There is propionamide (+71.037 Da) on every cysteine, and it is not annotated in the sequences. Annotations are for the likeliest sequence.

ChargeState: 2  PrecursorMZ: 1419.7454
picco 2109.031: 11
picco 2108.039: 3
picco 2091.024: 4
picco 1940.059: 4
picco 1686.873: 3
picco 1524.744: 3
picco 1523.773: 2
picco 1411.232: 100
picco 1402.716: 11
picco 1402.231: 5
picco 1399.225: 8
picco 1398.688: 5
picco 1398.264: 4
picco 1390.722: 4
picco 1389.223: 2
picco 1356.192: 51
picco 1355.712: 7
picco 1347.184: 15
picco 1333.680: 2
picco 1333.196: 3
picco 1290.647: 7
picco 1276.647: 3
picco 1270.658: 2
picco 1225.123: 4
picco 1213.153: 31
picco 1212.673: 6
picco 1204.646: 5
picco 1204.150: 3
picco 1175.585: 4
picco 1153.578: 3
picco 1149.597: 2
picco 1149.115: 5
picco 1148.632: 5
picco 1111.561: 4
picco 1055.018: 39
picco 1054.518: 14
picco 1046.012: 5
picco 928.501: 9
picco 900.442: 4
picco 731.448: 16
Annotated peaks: precursor-17(2+) (1411.23); y(6) (731.45); b(19)(2+) (1054.52); y(21)(2+) (1212.67); y(21)-17(2+)+i (1204.65); b(19)-17(2+) (1046.01); b(19)-17 (2091.02); b(8) (900.44); y(21)-17(2+) (1204.15); b(19) (2108.04); b(10) (1153.58); b(14) (1523.77)
First choice: EVADEVTRPRPSGEEVLQDIQVMLK
Probability: 0.60
Lower-ranked matches: something else (0.40)
Precursor neutral mass: 2837.476 Da

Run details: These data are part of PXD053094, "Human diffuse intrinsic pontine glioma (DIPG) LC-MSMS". The sample material stems from Homo sapiens. The sample: material: anti-Flag immunoprecipitate from whole-cell lysate; extract: Flag affinity pull-down, SDS-PAGE gel bands. The proteins were cleaved with trypsin. Acquisition: HCD on Q Exactive HF.